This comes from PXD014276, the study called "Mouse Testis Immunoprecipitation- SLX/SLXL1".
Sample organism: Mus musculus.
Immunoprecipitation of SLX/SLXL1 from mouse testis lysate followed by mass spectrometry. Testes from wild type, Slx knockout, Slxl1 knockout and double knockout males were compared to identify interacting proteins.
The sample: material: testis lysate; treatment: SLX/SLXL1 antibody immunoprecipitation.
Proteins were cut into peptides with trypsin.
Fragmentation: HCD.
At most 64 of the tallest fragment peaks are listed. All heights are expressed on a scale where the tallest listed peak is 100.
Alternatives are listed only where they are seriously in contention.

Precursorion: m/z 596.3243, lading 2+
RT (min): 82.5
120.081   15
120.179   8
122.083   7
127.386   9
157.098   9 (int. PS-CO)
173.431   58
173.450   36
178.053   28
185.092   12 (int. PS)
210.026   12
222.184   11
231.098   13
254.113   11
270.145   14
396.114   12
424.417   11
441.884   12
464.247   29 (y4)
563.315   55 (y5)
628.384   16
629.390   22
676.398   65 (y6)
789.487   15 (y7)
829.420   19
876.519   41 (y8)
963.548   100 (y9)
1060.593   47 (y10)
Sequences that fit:
* MPSSLLVSTTR (99%)
Molecular formula: C50H90N14O17S; Precursor error: +1.0 ppm; Cleavages seen: 7 of 10; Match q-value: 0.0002; Precursor neutral mass: 1190.634 Da; Order not fixed by the main ion series: S8-R11